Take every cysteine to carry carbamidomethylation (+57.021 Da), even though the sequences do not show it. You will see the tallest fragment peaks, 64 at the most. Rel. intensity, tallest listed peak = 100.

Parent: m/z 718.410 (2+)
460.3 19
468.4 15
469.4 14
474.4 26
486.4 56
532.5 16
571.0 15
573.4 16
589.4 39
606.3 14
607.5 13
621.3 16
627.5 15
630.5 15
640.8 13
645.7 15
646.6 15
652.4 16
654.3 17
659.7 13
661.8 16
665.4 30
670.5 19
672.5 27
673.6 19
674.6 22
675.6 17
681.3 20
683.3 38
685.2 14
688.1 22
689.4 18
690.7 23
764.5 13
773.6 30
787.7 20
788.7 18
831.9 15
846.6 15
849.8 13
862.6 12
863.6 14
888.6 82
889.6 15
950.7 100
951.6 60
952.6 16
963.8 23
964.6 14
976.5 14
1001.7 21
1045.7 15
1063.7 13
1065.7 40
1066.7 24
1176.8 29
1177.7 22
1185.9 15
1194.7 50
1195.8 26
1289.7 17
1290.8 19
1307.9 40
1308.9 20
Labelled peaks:
- 460.3: y4
- 573.4: y5 +I
- 672.5: y6 +V
- 787.7: y7 +D
- 950.7: y8 +Y
- 1065.7: y9 +N[Deamidated]
- 1194.7: y10 +E
- 1307.9: y11 +L
- 486.4: b4
- 764.5: b6 +YD
- 863.6: b7 +V
- 1063.7: b9 +IS
- 1176.8: b10 +L
- 1290.8: y11-NH3
- 468.4: b4-H2O
- 1045.7: b9-H2O
- 951.6: y8 isotope
- 1066.7: y9 isotope
- 1195.8: y10 isotope
- 1308.9: y11 isotope
Best candidate: KLEN[Deamidated]YDVISLIK (98%)
PTMs: deamidation on N4 | Molecular formula: C66H110N14O21 | Calculated monoisotopic mass: 1434.7970 Da | Share of listed intensity explained: 41% | Bonds covered: 10 of 11 | Organism: Mesomycoplasma hyopneumoniae | Order taken from the database: I11-K12

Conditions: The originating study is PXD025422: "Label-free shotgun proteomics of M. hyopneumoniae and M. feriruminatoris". Species listed for the study: Mesomycoplasma hyopneumoniae 232 and Mycoplasma feriruminatoris. Sample details: strain: 232; material: cells; medium: Hayflick medium without glucose with 0.5% sodium pyruvate; time: 48 h growth. The enzyme used for digestion was trypsin. Precursors were fragmented using CID; instrument: LTQ Orbitrap Velos. The fragment scans are low resolution (about ±0.5 m/z).